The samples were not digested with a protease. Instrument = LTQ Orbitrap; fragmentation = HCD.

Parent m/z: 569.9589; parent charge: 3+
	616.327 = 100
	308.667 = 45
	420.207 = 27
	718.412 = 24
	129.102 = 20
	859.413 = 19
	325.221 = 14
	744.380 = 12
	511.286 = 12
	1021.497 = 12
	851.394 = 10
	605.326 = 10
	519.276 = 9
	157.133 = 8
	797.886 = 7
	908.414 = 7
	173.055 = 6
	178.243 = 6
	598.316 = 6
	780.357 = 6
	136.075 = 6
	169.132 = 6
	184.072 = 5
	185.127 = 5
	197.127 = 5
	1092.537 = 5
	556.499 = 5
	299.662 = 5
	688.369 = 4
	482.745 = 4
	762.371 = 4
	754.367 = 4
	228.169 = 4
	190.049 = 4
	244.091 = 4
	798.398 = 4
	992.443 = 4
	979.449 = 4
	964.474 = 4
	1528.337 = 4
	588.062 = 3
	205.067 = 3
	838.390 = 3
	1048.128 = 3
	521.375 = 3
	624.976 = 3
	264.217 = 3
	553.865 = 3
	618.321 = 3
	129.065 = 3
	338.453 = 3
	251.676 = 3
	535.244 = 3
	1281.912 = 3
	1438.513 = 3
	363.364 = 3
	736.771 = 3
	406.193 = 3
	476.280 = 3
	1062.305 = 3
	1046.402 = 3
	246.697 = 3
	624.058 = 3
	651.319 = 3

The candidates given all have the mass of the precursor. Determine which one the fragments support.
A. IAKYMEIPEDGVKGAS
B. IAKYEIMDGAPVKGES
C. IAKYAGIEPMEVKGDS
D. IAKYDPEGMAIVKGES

B
Matched b and y ions per candidate: 5 for A, 16 for B, 6 for C and 7 for D.

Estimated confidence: confident
Assignments:
m/z 420.21: y4
m/z 519.28: y5
m/z 616.33: y6
m/z 308.67: y6++
m/z 744.38: y8
m/z 859.41: y9
m/z 762.37: y14++
m/z 797.89: y15++
m/z 185.13: b2
m/z 476.28: b4
m/z 605.33: b5
m/z 718.41: b6
m/z 964.47: b8
m/z 482.75: b8++
m/z 1021.50: b9
m/z 1092.54: b10
m/z 598.32: y6-H2O
m/z 299.66: y6-H2O++
m/z 157.13: a2
m/z 129.07: GA internal
m/z 169.13: PV-CO internal
m/z 173.06: DG internal
m/z 197.13: PV internal
m/z 228.17: VK internal
m/z 244.09: DGA internal
m/z 325.22: PVK internal
m/z 406.19: YEI internal
m/z 511.29: PVKGE internal
m/z 136.08: imm(Y)
m/z 798.40: y15++ 13C